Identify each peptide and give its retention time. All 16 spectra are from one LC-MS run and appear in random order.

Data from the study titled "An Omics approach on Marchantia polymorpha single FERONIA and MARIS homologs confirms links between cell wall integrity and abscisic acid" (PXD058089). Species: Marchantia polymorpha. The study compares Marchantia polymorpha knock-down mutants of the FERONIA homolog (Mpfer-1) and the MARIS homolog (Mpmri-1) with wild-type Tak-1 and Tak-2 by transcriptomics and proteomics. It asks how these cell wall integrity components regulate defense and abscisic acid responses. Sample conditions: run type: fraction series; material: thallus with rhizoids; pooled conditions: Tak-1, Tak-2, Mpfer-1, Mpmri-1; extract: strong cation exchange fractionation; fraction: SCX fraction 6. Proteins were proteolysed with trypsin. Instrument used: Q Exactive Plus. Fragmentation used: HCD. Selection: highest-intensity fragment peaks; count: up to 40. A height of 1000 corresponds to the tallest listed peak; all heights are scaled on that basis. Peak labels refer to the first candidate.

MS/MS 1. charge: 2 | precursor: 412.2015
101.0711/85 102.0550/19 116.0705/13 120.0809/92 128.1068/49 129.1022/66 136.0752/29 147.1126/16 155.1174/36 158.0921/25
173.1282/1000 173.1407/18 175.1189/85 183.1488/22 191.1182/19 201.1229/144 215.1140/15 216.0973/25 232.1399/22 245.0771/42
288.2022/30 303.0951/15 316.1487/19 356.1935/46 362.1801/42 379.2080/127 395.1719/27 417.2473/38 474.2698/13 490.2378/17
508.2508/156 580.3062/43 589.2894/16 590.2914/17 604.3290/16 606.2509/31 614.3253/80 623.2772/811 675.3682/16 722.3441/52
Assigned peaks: 102.06: E immonium | 120.08: F immonium | 158.09: y1-17 | 173.13: a2 | 175.12: y1 | 201.12: b2 | 215.11: y2-17 | 232.14: y2 | 245.08: internal DE | 316.15: b3 | 362.18: y3-17 | 379.21: y3 | 490.24: y4-18 | 508.25: y4 | 606.25: y5-17 | 623.28: y5 | 722.34: y6
Candidate: TVDEFGR [99%]
tR = 27.4 min

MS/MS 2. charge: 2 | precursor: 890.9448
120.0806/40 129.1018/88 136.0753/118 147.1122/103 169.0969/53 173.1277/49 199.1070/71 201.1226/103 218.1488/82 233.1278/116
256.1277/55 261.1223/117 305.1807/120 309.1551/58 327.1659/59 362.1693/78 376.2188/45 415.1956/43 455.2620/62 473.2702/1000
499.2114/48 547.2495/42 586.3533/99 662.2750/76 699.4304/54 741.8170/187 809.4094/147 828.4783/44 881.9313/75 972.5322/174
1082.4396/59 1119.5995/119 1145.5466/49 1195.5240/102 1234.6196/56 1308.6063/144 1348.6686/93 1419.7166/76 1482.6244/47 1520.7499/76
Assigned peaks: 120.08: F immonium | 129.10: y1-18 | 136.08: Y immonium | 147.11: y1 | 169.10: internal PA | 199.11: internal PT | 201.12: y2-17 | 218.15: y2 | 233.13: a2 | 256.13: internal PAS | 261.12: b2 | 305.18: y3 | 327.17: internal PASA | 362.17: b3 | 376.22: y4 | 415.20: b4-18 | 455.26: y5-18 | 473.27: y5 | 499.21: internal PTAND | 547.25: b5 | 586.35: y6 | 662.28: b6 | 699.43: y7 | 809.41: y16(2+) | 828.48: y8 | 881.93: precursor-18(2+) | 972.53: y10 | 1082.44: b10 | 1119.60: y11 | 1195.52: b11 | 1234.62: y12 | 1308.61: b12 | 1348.67: y13 | 1419.72: y14 | 1520.75: y15
Candidate: YPTANDFGSEIIPASAK [99%]
tR = 78.9 min

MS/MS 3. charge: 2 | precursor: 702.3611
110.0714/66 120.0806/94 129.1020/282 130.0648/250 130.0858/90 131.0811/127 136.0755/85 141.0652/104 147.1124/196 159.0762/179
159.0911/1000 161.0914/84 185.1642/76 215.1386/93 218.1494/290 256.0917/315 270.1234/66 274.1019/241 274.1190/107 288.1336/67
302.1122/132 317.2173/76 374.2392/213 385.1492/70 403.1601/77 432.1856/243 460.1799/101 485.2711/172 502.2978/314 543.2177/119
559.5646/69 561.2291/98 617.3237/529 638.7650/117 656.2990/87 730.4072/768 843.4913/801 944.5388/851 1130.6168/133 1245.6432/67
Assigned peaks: 129.10: y1-18 | 130.09: y1-17 | 131.08: a2 | 141.07: b2-18 | 147.11: y1 | 159.08: b2 | 159.09: W immonium | 215.14: internal TL | 218.15: y2 | 256.09: b3-18 | 270.12: internal WT-18 | 274.10: b3 | 274.12: internal DW-28 | 288.13: internal WT | 302.11: internal DW | 317.22: y3 | 374.24: y4 | 385.15: internal DWT-18 | 403.16: internal DWT | 432.19: a4 | 460.18: b4 | 485.27: y5-17 | 502.30: y5 | 543.22: b5-18 | 561.23: b5 | 617.32: y6 | 656.30: b6-18 | 730.41: y7 | 843.49: y8 | 944.54: y9 | 1130.62: y10 | 1245.64: y11
Candidate: ASDWTLLDQGVAK [99%]
tR = 78.4 min

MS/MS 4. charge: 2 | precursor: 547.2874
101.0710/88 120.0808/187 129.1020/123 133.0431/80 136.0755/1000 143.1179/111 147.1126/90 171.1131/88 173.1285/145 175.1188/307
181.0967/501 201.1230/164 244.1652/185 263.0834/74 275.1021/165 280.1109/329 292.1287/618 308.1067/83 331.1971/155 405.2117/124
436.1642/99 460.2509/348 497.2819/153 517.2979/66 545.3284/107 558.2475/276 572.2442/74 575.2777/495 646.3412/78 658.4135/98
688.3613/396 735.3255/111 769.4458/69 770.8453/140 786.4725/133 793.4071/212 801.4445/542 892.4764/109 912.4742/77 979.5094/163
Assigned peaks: 101.07: Q immonium | 120.08: F immonium | 129.10: y1-18 | 133.04: a1 | 147.11: y1 | 244.17: y2 | 280.11: a2 | 308.11: b2 | 331.20: y3 | 436.16: b3 | 545.33: y5 | 658.41: y6 | 769.45: y7-17 | 786.47: y7
Candidate: C[Carbamidomethyl]FQITISPK [99%]
tR = 68.1 min

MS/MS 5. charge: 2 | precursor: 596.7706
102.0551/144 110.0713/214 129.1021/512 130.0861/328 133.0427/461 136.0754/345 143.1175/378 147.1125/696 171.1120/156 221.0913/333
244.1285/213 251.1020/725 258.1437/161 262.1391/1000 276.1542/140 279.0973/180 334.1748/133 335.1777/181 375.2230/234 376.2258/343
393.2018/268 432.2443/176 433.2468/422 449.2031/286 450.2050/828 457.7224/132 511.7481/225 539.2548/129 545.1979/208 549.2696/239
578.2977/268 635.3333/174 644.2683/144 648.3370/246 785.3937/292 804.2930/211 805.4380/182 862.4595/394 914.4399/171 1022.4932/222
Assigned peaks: 102.06: E immonium | 110.07: H immonium | 129.10: y1-18 | 130.09: y1-17 | 133.04: C(cam) immonium | 136.08: Y immonium | 147.11: y1 | 251.10: a2 | 258.14: y2-18 | 276.15: y2 | 279.10: b2 | 393.20: y6(2+) | 457.72: y7(2+) | 539.25: y8(2+) | 545.20: b4 | 549.27: y4 | 644.27: b5 | 648.34: y5 | 785.39: y6 | 804.29: b6 | 914.44: y7
Candidate: DYEHVC[Carbamidomethyl]IEK [99%]
Probably mixed in: GLC[Carbamidomethyl]GGINSTSVK (2+), giving 171.11: b2 | 635.33: y6 | 805.44: y8 | 862.46: y9 | 1022.49: y10
tR = 38.9 min

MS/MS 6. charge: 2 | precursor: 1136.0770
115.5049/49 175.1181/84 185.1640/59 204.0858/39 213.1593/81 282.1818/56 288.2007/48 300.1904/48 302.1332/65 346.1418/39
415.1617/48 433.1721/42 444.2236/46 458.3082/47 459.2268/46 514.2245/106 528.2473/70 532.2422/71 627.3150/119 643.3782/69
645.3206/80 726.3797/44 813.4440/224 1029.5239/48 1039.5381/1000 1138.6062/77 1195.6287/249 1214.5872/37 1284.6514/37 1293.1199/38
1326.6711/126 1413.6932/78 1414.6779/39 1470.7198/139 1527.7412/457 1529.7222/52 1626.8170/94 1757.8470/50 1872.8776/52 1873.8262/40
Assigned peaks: 175.12: y1 | 185.16: a2 | 213.16: b2 | 282.18: b3-18 | 288.20: y2 | 300.19: b3 | 302.13: internal SVD | 346.14: internal VDM | 433.17: internal SVDM | 458.31: y4 | 627.32: b6-18 | 645.32: b6 | 726.38: b7-18 | 813.44: y7 | 1039.54: y9 | 1138.61: y10 | 1195.63: y11 | 1214.59: b13-18 | 1326.67: y12 | 1413.69: y13 | 1470.72: y14 | 1527.74: y15 | 1626.82: y16 | 1757.85: y17 | 1872.88: y18
Candidate: LVSVDMVGGSMGVPEPEEAVIR [99%]
tR = 86.8 min

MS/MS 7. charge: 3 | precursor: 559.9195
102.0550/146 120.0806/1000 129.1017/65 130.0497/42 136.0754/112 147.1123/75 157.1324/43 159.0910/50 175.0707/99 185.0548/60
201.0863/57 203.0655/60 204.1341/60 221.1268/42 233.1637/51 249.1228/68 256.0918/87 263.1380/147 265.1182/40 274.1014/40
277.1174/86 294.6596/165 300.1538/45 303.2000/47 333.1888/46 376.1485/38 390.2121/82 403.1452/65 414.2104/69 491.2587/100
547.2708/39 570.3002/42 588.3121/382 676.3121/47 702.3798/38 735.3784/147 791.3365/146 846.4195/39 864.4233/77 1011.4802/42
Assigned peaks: 102.06: E immonium | 120.08: F immonium | 129.10: y1-18 | 136.08: Y immonium | 147.11: y1 | 159.09: W immonium | 175.07: a2 | 185.05: b2-18 | 201.09: internal AE | 203.07: b2 | 221.13: internal TF-28 | 249.12: internal TF | 256.09: b3-18 | 265.12: internal YT | 274.10: b3 | 277.12: internal FE | 294.66: y5(2+) | 333.19: y2 | 390.21: y3 | 403.15: b4 | 491.26: y4 | 570.30: y5-18 | 588.31: y5 | 735.38: y6 | 846.42: y7-18 | 864.42: y7 | 1011.48: y8
Candidate: DSAEYTFEFPTGWK [99%]
tR = 87.9 min

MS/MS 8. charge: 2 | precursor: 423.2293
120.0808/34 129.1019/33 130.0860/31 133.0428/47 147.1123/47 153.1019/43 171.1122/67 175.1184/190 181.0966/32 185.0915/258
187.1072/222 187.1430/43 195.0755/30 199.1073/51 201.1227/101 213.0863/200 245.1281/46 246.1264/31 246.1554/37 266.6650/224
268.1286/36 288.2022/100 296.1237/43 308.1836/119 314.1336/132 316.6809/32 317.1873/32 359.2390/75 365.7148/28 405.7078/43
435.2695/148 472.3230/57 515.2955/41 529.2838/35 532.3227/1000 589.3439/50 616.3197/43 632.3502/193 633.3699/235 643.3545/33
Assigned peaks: 120.08: F immonium | 171.11: internal PT-28 | 175.12: y1 | 181.10: internal PT-18 | 185.09: a2 | 195.08: b2-18 | 199.11: internal PT | 213.09: b2 | 245.13: internal PF | 266.67: y4(2+) | 288.20: y2 | 296.12: b3-18 | 308.18: y5-18(2+) | 314.13: b3 | 317.19: y5(2+) | 365.71: y6(2+) | 435.27: y3 | 515.30: y4-17 | 532.32: y4 | 633.37: y5
Candidate: DPTPFIR [99%]
tR = 52.5 min

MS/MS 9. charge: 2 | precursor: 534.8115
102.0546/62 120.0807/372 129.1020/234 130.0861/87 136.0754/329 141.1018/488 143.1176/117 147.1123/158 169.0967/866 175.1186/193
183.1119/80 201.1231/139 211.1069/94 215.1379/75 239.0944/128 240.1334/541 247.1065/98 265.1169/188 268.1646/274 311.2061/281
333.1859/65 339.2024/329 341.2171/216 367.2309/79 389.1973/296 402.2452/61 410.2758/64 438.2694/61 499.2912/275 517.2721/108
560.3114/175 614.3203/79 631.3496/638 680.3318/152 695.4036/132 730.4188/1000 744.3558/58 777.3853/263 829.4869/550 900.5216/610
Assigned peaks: 141.10: a2 | 169.10: b2 | 175.12: y1 | 183.11: internal LS-18 | 201.12: internal LS | 240.13: b3 | 268.16: internal PAV | 311.21: a4 | 333.19: y3 | 339.20: b4 | 341.22: internal AVVA | 367.23: internal PAVV | 410.28: a5 | 438.27: b5 | 499.29: y10(2+) | 560.31: y5 | 614.32: y6-17 | 631.35: y6 | 730.42: y7 | 829.49: y8 | 900.52: y9
Candidate: APAVVANLSAR [99%]
tR = 50.9 min

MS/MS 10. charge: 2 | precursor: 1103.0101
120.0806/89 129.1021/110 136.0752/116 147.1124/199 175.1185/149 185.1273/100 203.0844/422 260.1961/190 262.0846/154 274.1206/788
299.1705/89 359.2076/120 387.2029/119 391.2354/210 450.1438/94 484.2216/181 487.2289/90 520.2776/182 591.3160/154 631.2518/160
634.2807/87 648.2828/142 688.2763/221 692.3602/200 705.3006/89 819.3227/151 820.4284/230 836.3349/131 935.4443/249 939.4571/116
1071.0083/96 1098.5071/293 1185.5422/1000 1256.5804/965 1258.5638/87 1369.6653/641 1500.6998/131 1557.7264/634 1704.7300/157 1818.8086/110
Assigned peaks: 129.10: y1-18 | 136.08: Y immonium | 147.11: y1 | 185.13: internal AL | 203.08: b2 | 260.20: y2 | 262.08: internal NM[Oxidation] | 274.12: b3 | 299.17: internal ALN | 359.21: a4 | 387.20: b4 | 391.24: y3 | 450.14: internal NM[Oxidation]GM | 484.22: b5-17 | 520.28: y4 | 591.32: y5 | 631.25: b6-17 | 648.28: b6 | 688.28: b7-17 | 692.36: y6 | 705.30: b7 | 819.32: b8-17 | 820.43: y7 | 836.33: b8 | 935.44: y8 | 1071.01: precursor-64(2+) | 1098.51: y9 | 1185.54: y10 | 1256.58: y11 | 1369.67: y12 | 1500.70: y13 | 1557.73: y14 | 1818.81: y16
Candidate: AMALNM[Oxidation]GMLASYDQTAEMLK [99%]
tR = 87.1 min

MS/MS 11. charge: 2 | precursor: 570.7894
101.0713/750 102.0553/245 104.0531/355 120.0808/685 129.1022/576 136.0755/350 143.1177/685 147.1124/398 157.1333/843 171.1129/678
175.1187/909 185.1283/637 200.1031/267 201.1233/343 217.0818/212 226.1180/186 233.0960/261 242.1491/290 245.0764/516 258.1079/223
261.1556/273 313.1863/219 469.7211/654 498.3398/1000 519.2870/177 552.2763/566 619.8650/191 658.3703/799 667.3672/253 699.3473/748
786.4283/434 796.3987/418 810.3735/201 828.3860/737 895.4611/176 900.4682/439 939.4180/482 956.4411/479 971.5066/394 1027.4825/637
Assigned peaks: 101.07: Q immonium | 102.06: E immonium | 120.08: F immonium | 129.10: y1-18 | 147.11: y1 | 157.13: a2 | 185.13: b2 | 200.10: internal AQ | 258.11: internal QE | 261.16: y2 | 313.19: b3 | 469.72: y8-18(2+) | 552.28: y5 | 699.35: y6 | 810.37: y7-18 | 828.39: y7 | 939.42: y8-17 | 956.44: y8 | 1027.48: y9
Candidate: IAQEFGSFNK [99%]
tR = 52.7 min

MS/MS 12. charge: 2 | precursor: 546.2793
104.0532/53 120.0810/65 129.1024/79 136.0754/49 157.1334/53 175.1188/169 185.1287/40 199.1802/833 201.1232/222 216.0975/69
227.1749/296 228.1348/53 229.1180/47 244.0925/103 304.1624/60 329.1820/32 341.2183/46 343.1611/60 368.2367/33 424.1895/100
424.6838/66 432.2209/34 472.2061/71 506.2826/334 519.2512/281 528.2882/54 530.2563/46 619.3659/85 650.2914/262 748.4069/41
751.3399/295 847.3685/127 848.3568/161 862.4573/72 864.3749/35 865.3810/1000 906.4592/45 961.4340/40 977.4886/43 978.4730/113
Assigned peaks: 104.05: M immonium | 175.12: y1 | 199.18: a2 | 216.10: internal NT | 227.17: b2 | 228.13: internal LN | 304.16: y2 | 329.18: internal LNT | 341.22: b3 | 424.19: y7-18(2+) | 424.68: y7-17(2+) | 432.22: y3 | 519.25: y4 | 650.29: y5 | 751.34: y6 | 847.37: y7-18 | 848.36: y7-17 | 865.38: y7 | 961.43: y8-17 | 978.47: y8
Candidate: LLNTMSQER [99%]
Probably mixed in: DINELPPHR (2+), giving 229.12: b2 | 343.16: b3 | 472.21: b4 | 506.28: y4 | 619.37: y5 | 748.41: y6 | 862.46: y7
tR = 34.7 min

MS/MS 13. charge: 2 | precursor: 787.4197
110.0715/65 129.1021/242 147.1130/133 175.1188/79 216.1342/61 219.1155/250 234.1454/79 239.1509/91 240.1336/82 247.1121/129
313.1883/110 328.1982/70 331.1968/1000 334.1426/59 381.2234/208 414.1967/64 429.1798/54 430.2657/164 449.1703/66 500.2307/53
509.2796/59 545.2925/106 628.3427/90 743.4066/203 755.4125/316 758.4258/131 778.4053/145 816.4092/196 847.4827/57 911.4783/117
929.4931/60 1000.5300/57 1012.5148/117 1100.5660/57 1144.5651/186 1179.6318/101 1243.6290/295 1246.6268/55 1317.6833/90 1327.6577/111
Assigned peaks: 129.10: y1-18 | 147.11: y1 | 216.13: y2-18 | 234.15: y2 | 239.15: b2-18 | 240.13: b2-17 | 313.19: y3-18 | 328.20: b3 | 331.20: y3 | 430.27: y4 | 545.29: y5 | 755.41: precursor-64(2+) | 758.43: b7 | 778.41: precursor-18(2+) | 816.41: y8 | 911.48: y9-18 | 929.49: y9 | 1000.53: y10 | 1012.51: b10-17 | 1144.57: b11 | 1179.63: b12-64 | 1243.63: b12 | 1246.63: y12 | 1317.68: y13
Candidate: KQAVM[Oxidation]AIGVDDVPSK [99%]
Probably mixed in: M[Oxidation]VSDLTGM[Oxidation]VVQPHK (2+), giving 247.11: b2 | 334.14: b3 | 381.22: y3 | 449.17: b4 | 509.28: y4 | 1327.66: y12
tR = 46.9 min

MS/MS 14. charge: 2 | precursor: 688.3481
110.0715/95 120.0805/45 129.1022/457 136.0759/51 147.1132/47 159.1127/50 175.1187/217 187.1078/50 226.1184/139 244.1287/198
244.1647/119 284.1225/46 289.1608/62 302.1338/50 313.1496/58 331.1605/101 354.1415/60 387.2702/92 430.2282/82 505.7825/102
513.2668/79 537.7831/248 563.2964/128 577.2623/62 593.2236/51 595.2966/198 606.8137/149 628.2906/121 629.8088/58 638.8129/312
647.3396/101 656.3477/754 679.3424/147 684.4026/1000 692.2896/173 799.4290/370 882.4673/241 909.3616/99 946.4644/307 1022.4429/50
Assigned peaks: 159.11: a2 | 175.12: y1 | 187.11: b2 | 244.13: internal DK | 284.12: b3-18 | 302.13: b3 | 313.15: internal SDK-18 | 331.16: internal SDK | 387.27: y3 | 430.23: b4 | 505.78: y9-64(2+) | 513.27: b5-64 | 537.78: y9(2+) | 563.30: y10-64(2+) | 577.26: b5 | 595.30: y10(2+) | 606.81: y11-64(2+) | 628.29: b6-64 | 629.81: y11-18(2+) | 638.81: y11(2+) | 656.35: precursor-64(2+) | 679.34: precursor-18(2+) | 684.40: y6 | 692.29: b6 | 799.43: y7 | 882.47: y8-64 | 946.46: y8
Candidate: VSDKM[Oxidation]DPAELVR [99%]
tR = 40.4 min

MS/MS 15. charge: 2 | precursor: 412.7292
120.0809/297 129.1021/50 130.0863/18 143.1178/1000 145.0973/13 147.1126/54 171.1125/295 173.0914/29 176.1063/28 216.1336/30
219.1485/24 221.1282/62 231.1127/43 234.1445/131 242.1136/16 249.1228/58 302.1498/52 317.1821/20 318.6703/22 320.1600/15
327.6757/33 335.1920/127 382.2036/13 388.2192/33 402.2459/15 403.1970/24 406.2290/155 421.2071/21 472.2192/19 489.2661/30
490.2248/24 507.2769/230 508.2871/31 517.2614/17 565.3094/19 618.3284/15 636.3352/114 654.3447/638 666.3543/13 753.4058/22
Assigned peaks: 120.08: F immonium | 129.10: y1-18 | 130.09: y1-17 | 143.12: a2 | 145.10: internal TA-28 | 147.11: y1 | 171.11: b2 | 173.09: internal TA | 216.13: y2-18 | 221.13: internal FT-28 | 231.11: internal FT-18 | 234.14: y2 | 249.12: internal FT | 302.15: internal FTA-18 | 317.18: y3-18 | 318.67: y6-18(2+) | 320.16: internal FTA | 327.68: y6(2+) | 335.19: y3 | 388.22: y4-18 | 406.23: y4 | 421.21: internal FTAT | 489.27: y5-18 | 507.28: y5 | 636.34: y6-18 | 654.34: y6 | 753.41: y7
Candidate: AVFTATSK [99%]
tR = 22.9 min

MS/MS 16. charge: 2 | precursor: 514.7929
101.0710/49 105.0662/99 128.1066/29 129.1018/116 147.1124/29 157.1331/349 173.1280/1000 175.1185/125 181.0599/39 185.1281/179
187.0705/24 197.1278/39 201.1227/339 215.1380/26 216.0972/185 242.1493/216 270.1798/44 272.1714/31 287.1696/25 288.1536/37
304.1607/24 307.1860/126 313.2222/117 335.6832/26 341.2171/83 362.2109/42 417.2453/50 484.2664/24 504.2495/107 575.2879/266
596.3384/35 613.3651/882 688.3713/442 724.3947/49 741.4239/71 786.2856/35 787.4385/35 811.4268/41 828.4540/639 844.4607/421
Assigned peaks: 157.13: a2 | 175.12: y1 | 185.13: b2 | 242.15: b3 | 270.18: internal IGV | 313.22: a4 | 335.68: y7-18(2+) | 341.22: b4 | 504.25: y5 | 575.29: y6 | 688.37: y7 | 787.44: y8 | 844.46: y9
Candidate: AIGVLATNGGR [90%]
Probably mixed in: SISQPVLER (2+), giving 201.12: b2 | 288.15: b3 | 304.16: y2 | 417.25: y3 | 613.37: y5 | 741.42: y6 | 828.45: y7
tR = 42.8 min